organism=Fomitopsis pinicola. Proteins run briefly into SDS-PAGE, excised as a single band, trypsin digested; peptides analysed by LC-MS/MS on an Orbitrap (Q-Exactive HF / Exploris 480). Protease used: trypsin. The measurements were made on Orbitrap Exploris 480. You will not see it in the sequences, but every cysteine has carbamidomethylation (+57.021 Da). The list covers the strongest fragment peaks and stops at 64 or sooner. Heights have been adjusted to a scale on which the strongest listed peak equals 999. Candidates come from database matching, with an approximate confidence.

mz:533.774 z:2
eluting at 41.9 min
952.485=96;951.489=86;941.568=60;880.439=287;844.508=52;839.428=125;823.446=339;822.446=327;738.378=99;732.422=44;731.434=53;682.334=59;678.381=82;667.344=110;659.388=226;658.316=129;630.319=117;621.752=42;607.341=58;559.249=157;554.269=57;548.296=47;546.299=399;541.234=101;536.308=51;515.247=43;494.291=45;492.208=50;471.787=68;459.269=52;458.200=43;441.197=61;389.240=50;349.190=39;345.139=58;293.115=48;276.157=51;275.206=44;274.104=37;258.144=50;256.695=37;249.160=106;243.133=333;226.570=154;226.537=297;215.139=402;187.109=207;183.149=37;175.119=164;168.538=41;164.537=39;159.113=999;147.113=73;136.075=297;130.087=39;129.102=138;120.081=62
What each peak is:
| m/z | ion |
|---|---|
| 147.11 | y1 +K |
| 276.16 | y2 +E |
| 389.24 | y3 +L |
| 536.31 | y4 +F |
| 607.34 | y5 +A |
| 678.38 | y6 +A |
| 880.44 | y8 +SD |
| 187.11 | b2 +SV |
| 129.10 | y1-H2O |
| 130.09 | y1-NH3 |
| 258.14 | y2-H2O |
| 159.11 | a2 |
| 274.10 | internal SDA |
| 345.14 | internal SDAA |
| 120.08 | F immonium |
Candidate peptides:
1. SVSDAAFLEK [very strong]
Monoisotopic mass: 1065.5342 Da
Explained intensity: 30%
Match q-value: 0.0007
Protein match: NAD-specific glutamate dehydrogenase (FOMPIDRAFT_1023833, S8E6H1)
Neutral mass: 1065.533 Da
Order taken from the database: S1-V2, S3-D4
Further peaks fit a co-eluting peptide: LEYLSANVR, charge 2, m/z 532.79; its peaks: y1 175.12, b2 243.13, y4 459.27, y5 546.30, y6 659.39, y7 822.45, y8 951.49